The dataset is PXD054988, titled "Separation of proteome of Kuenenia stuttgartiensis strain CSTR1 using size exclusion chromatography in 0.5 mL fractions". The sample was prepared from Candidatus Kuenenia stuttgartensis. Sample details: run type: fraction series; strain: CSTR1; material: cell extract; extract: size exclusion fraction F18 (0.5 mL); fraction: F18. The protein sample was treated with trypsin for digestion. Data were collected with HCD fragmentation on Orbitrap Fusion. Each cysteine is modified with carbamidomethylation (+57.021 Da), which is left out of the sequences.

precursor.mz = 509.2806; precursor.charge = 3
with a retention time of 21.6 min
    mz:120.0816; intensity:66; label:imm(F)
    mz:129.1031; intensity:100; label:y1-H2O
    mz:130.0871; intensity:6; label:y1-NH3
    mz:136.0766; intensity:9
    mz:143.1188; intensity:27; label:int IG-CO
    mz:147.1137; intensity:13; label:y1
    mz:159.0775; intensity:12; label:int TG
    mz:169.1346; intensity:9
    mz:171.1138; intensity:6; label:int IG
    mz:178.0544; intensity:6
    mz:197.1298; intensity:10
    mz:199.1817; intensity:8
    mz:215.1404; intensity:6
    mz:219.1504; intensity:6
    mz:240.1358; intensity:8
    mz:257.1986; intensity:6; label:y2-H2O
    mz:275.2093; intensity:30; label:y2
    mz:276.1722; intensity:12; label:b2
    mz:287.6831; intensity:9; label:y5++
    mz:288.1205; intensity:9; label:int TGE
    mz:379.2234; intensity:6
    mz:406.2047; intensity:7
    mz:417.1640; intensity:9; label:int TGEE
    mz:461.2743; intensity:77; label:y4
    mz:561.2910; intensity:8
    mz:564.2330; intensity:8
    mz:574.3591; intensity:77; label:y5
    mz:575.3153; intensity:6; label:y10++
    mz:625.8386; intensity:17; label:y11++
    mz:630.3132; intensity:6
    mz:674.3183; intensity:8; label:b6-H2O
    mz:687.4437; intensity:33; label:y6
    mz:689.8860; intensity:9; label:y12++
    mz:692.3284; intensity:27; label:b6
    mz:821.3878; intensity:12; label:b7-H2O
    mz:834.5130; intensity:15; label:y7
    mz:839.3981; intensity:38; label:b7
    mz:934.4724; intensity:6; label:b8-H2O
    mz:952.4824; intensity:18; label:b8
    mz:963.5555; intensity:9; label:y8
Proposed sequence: FKTGEEFLIGEKK
Confidence: 99%
Calculated mass: 1524.8188 Da | Explained intensity: 87% | From protein: Putative phosphoglucomutase (pgm, A0A6G7GY81) | Taxon: Kuenenia stuttgartiensis